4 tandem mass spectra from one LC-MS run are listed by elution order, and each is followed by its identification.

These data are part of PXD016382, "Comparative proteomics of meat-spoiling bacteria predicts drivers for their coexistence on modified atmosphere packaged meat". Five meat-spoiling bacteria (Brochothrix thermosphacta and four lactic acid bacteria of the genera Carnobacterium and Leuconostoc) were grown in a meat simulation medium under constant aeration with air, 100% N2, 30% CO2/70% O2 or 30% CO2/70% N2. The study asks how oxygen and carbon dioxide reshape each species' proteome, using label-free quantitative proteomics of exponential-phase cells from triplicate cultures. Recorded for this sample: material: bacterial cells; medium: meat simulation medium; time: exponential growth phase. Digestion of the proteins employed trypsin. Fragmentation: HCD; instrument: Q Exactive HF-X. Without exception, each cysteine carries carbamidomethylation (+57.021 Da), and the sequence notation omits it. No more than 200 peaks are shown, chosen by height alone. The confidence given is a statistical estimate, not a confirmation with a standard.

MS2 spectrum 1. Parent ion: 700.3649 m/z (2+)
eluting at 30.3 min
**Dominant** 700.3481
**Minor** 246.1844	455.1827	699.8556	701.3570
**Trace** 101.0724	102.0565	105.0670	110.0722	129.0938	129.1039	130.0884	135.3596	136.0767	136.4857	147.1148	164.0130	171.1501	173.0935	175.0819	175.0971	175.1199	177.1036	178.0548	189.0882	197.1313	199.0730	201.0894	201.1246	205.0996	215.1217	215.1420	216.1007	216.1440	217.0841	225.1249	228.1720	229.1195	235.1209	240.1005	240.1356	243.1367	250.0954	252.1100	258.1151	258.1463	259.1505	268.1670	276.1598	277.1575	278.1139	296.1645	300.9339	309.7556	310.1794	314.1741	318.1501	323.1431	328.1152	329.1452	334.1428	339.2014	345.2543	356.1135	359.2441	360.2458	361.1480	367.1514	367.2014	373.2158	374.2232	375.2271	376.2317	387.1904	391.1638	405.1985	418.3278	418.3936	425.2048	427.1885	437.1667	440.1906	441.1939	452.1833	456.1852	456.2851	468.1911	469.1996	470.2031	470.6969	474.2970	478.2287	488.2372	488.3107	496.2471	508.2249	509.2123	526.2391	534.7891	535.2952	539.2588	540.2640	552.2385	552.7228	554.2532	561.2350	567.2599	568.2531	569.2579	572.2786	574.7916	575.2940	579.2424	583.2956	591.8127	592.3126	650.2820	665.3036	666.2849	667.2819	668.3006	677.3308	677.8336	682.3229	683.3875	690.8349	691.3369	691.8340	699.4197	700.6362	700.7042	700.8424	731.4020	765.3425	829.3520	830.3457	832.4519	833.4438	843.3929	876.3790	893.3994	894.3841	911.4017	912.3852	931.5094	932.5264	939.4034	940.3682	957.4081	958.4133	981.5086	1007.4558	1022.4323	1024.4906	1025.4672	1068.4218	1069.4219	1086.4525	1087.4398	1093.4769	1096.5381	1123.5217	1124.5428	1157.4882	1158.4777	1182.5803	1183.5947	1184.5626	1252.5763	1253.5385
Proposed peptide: SENHVTNELVEK with an M+1 precursor (strong)
Peak identities: 102.0565: E immonium; 110.0722: H immonium; 129.1039: y(1)-H2O; 130.0884: y(1)-NH3; 147.1148: y(1); 189.0882: a(2); 199.0730: b(2)-H2O; 217.0841: b(2); 258.1463: y(2)-H2O; 259.1505: y(2)-H2O isotope; 276.1598: y(2); 375.2271: y(3); 376.2317: y(3) isotope; 440.1906: a(4); 441.1939: a(4) isotope; 468.1911: b(4); 488.3107: y(4); 534.7891: y(9)++; 535.2952: y(9)++ isotope; 539.2588: a(5); 540.2640: a(5) isotope; 567.2599: b(5); 583.2956: y(10)-NH3++; 591.8127: y(10)++; 592.3126: y(10)++ isotope; 668.3006: b(6); 690.8349: precursor-H2O++; 691.3369: precursor-NH3++; 691.8340: precursor-NH3++ isotope; 699.8556: precursor++; 731.4020: y(6); 832.4519: y(7); 893.3994: b(8)-H2O; 894.3841: b(8)-NH3; 911.4017: b(8); 931.5094: y(8); 1007.4558: b(9)-NH3; 1024.4906: b(9); 1123.5217: b(10); 1252.5763: b(11)

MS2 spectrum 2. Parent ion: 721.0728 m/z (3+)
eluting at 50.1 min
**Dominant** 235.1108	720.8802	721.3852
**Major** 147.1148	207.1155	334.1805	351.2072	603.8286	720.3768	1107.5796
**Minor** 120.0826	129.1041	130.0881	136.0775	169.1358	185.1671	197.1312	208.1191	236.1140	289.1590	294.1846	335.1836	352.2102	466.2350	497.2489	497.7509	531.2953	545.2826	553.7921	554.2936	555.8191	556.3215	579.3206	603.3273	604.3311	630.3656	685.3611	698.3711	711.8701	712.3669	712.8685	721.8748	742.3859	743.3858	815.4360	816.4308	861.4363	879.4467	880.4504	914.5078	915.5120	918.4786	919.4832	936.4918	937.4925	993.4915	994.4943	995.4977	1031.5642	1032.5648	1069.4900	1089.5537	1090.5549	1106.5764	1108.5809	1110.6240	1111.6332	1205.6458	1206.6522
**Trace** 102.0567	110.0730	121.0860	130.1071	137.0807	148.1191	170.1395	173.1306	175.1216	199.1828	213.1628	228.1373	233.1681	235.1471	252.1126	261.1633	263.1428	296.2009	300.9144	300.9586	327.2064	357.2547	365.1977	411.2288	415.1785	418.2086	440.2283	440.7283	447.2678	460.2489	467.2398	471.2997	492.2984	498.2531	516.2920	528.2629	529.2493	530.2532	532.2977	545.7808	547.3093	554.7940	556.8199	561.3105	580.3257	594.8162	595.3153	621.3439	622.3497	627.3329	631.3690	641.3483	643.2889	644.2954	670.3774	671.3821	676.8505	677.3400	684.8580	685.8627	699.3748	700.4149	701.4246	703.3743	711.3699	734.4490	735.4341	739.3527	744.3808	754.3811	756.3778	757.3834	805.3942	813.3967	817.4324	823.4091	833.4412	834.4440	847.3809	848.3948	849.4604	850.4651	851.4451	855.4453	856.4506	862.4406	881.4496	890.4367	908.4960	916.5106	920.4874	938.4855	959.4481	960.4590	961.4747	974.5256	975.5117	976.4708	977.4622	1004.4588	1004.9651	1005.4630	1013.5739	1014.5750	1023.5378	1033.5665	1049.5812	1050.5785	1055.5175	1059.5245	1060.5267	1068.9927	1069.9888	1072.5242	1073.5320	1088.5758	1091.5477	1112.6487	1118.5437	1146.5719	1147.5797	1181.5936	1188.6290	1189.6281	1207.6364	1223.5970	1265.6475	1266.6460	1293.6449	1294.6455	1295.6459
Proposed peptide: IIQHEIDSIPVVDTQNPLK with an M+2 precursor (very strong)
Peak identities: 102.0567: E immonium; 110.0730: H immonium; 129.1041: y(1)-H2O; 130.0881: y(1)-NH3; 130.1071: y(1)-H2O isotope; 147.1148: y(1); 148.1191: y(1) isotope; 199.1828: a(2); 296.2009: PVV internal; 357.2547: y(3); 411.2288: PVVD internal; 471.2997: y(4); 492.2984: b(4); 516.2920: b(9)-H2O++; 547.3093: y(10)-NH3++; 555.8191: y(10)++; 556.3215: y(10)++ isotope; 556.8199: y(10)++ 2nd isotope; 603.3273: b(5)-H2O; 604.3311: b(5)-H2O isotope; 621.3439: b(5); 622.3497: b(5) isotope; 700.4149: y(6); 701.4246: y(6) isotope; 815.4360: y(7); 849.4604: b(7); 850.4651: b(7) isotope; 908.4960: a(8); 914.5078: y(8); 915.5120: y(8) isotope; 916.5106: y(8) 2nd isotope; 918.4786: b(8)-H2O; 919.4832: b(8)-H2O isotope; 920.4874: b(8)-H2O 2nd isotope; 936.4918: b(8); 937.4925: b(8) isotope; 1013.5739: y(9); 1014.5750: y(9) isotope; 1031.5642: b(9)-H2O; 1032.5648: b(9)-H2O isotope; 1033.5665: b(9)-H2O 2nd isotope; 1049.5812: b(9); 1050.5785: b(9) isotope; 1110.6240: y(10); 1111.6332: y(10) isotope

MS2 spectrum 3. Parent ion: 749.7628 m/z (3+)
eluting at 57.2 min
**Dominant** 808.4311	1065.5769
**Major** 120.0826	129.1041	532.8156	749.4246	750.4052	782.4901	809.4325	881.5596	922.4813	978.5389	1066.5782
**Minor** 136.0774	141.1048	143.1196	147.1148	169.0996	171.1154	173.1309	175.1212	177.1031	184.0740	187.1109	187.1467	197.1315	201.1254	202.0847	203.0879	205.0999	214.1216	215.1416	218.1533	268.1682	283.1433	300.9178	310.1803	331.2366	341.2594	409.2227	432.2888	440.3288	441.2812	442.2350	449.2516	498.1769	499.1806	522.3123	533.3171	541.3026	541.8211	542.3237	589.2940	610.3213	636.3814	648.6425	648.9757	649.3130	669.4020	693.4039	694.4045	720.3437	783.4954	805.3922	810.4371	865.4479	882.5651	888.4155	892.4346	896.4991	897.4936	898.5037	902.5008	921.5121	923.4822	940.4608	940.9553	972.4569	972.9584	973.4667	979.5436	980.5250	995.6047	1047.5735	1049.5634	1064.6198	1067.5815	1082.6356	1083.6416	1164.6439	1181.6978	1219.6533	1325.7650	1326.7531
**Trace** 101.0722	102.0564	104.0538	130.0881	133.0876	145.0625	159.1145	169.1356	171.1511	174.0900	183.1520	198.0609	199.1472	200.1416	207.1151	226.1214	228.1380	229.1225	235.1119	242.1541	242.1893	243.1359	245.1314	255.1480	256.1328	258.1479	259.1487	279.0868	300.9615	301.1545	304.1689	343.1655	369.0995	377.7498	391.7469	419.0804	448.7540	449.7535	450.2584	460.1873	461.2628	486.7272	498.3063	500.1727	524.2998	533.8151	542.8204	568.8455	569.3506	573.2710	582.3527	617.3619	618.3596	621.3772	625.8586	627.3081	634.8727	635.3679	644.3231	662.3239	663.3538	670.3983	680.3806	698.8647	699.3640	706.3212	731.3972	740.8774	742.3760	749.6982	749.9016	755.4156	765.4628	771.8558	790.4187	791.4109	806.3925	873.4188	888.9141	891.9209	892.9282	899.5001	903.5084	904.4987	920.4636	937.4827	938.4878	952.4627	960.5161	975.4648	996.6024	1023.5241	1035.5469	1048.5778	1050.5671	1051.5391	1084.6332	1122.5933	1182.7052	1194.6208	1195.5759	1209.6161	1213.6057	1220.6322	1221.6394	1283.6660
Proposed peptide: KLVVNDLVNSVSGIN[+0.9840]GGFTLAK with an M+1 precursor (strong)
Peak identities: 120.0826: F immonium; 129.1041: y(1)-H2O; 130.0881: y(1)-NH3; 143.1196: GI-CO internal; 145.0625: SG internal; 147.1148: y(1); 159.1145: SV-CO internal; 169.0996: SV-H2O internal; 171.1154: GI internal; 171.1511: VV-CO internal; 174.0900: NS-CO internal; 177.1031: GF-CO internal; 184.0740: NS-H2O internal; 187.1109: SV internal; 187.1467: TL-CO internal; 197.1315: TL-H2O internal; 199.1472: VV internal; 200.1416: y(2)-H2O; 201.1254: y(2)-NH3; 202.0847: NS internal; 205.0999: GF internal; 214.1216: VN internal; 215.1416: TL internal; 218.1533: y(2); 229.1225: DL internal; 242.1893: b(2); 258.1479: SGI internal; 283.1433: VNS-H2O internal; 301.1545: VNS internal; 310.1803: y(6)-NH3++; 331.2366: y(3); 341.2594: b(3); 343.1655: NDL internal; 391.7469: b(7)++; 432.2888: y(4); 440.3288: b(4); 441.2812: b(8)++; 442.2350: VNDL internal; 461.2628: y(9)++; 498.3063: b(9)++; 532.8156: b(10)-H2O++; 533.3171: b(10)-H2O++ isotope; 533.8151: b(10)-H2O++ 2nd isotope; 541.8211: b(10)++; 542.3237: b(10)++ isotope; 542.8204: b(10)++ 2nd isotope; 582.3527: b(11)-H2O++; 634.8727: b(12)++; 636.3814: y(6); 669.4020: b(6); 693.4039: y(7); 694.4045: y(7) isotope; 749.4246: precursor+++; 765.4628: b(7)-NH3; 782.4901: b(7); 783.4954: b(7) isotope; 790.4187: y(8)-H2O; 791.4109: y(8)-NH3; 808.4311: y(8); 809.4325: y(8) isotope; 810.4371: y(8) 2nd isotope; 881.5596: b(8); 882.5651: b(8) isotope; 904.4987: y(9)-NH3; 921.5121: y(9); 978.5389: y(10); 979.5436: y(10) isotope; 995.6047: b(9); 996.6024: b(9) isotope; 1047.5735: y(11)-H2O; 1048.5778: y(11)-H2O isotope; 1064.6198: b(10)-H2O; 1065.5769: y(11); 1066.5782: y(11) isotope; 1067.5815: y(11) 2nd isotope; 1082.6356: b(10); 1083.6416: b(10) isotope; 1164.6439: y(12); 1181.6978: b(11); 1182.7052: b(11) isotope; 1325.7650: b(13)

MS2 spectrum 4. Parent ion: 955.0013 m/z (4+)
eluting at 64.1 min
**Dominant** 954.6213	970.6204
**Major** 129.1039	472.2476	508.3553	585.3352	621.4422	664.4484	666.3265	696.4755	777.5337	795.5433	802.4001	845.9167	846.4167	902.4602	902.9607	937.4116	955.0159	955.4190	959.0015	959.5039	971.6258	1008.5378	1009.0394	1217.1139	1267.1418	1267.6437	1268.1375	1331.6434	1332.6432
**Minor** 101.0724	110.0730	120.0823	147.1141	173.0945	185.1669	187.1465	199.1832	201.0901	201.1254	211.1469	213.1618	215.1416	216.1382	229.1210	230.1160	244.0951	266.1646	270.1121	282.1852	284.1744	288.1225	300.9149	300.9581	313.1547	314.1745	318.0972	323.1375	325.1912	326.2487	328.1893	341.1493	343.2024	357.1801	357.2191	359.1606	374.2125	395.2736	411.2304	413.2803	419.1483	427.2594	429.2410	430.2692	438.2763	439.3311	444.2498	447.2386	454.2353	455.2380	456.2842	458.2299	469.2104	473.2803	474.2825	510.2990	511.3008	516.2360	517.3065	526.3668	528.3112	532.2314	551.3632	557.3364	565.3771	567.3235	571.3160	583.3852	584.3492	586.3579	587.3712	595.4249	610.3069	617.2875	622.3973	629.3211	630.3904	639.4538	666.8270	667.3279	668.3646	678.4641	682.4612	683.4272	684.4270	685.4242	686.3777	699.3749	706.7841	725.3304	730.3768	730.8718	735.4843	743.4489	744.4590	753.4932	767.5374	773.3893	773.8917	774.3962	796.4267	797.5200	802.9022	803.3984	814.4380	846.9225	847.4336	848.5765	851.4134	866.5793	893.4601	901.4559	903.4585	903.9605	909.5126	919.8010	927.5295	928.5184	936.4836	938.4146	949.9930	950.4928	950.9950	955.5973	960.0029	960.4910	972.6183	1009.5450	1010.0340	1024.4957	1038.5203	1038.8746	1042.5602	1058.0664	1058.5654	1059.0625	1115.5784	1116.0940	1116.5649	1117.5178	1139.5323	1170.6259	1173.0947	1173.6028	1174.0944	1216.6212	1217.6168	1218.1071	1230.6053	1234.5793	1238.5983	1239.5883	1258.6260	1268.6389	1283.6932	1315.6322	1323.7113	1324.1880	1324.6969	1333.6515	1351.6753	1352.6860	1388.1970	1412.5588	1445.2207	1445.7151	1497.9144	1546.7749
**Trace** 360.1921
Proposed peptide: EASALLTQLDQLTSDDVVILSGSKPPSLPDDYYHK with an M+1 precursor (very strong)
Peak identities: 101.0724: Q immonium; 110.0730: H immonium; 129.1039: y(1)-H2O; 147.1141: y(1); 173.0945: a(2); 185.1669: VI-CO internal; 187.1465: LT-CO internal; 201.0901: b(2); 201.1254: LS internal; 211.1469: LP internal; 213.1618: VI internal; 215.1416: LT internal; 216.1382: SK internal; 229.1210: LD internal; 230.1160: TQ internal; 244.0951: DQ internal; 266.1646: y(2)-H2O; 270.1121: b(3)-H2O; 284.1744: y(2); 288.1225: b(3); 314.1745: DVV internal; 318.0972: SDD internal; 325.1912: LTQ-H2O internal; 326.2487: VIL internal; 341.1493: b(4)-H2O; 343.2024: LTQ internal; 357.1801: QLD internal; 359.1606: b(4); 360.1921: SGSK internal; 413.2803: VILS internal; 419.1483: TSDD internal; 427.2594: DVVI internal; 444.2498: a(5); 447.2386: y(3); 454.2353: b(5)-H2O; 455.2380: b(5)-H2O isotope; 456.2842: LLTQ internal; 458.2299: TQLD internal; 469.2104: y(7)++; 472.2476: b(5); 557.3364: a(6); 567.3235: b(6)-H2O; 585.3352: b(6); 610.3069: y(4); 666.3265: y(11)++; 666.8270: y(11)++ isotope; 667.3279: y(11)++ 2nd isotope; 668.3646: b(7)-H2O; 686.3777: b(7); 725.3304: y(5); 730.3768: y(12)++; 730.8718: y(12)++ isotope; 773.8917: y(13)++; 774.3962: y(13)++ isotope; 796.4267: b(8)-H2O; 802.4001: y(14)++; 802.9022: y(14)++ isotope; 803.3984: y(14)++ 2nd isotope; 814.4380: b(8); 845.9167: y(15)++; 846.4167: y(15)++ isotope; 846.9225: y(15)++ 2nd isotope; 893.4601: y(16)-H2O++; 902.4602: y(16)++; 902.9607: y(16)++ isotope; 903.4585: y(16)++ 2nd isotope; 903.9605: y(16)++ 3rd isotope; 909.5126: b(9)-H2O; 927.5295: b(9); 937.4116: y(7); 938.4146: y(7) isotope; 949.9930: y(17)-H2O++; 950.4928: y(17)-H2O++ isotope; 950.9950: y(17)-H2O++ 2nd isotope; 959.0015: y(17)++; 959.5039: y(17)++ isotope; 960.0029: y(17)++ 2nd isotope; 1008.5378: y(18)++; 1009.0394: y(18)++ isotope; 1009.5450: y(18)++ 2nd isotope; 1042.5602: b(10); 1058.0664: y(19)++; 1058.5654: y(19)++ isotope; 1059.0625: y(19)++ 2nd isotope; 1115.5784: y(20)++; 1170.6259: b(11); 1173.0947: y(21)++; 1173.6028: y(21)++ isotope; 1174.0944: y(21)++ 2nd isotope; 1216.6212: y(22)++; 1217.1139: y(22)++ isotope; 1217.6168: y(22)++ 2nd isotope; 1234.5793: y(10); 1258.6260: y(23)-NH3++; 1267.1418: y(23)++; 1267.6437: y(23)++ isotope; 1268.1375: y(23)++ 2nd isotope; 1268.6389: y(23)++ 3rd isotope; 1283.6932: b(12); 1331.6434: y(11); 1332.6432: y(11) isotope; 1333.6515: y(11) 2nd isotope; 1445.2207: y(26)++; 1445.7151: y(26)++ isotope; 1546.7749: y(13)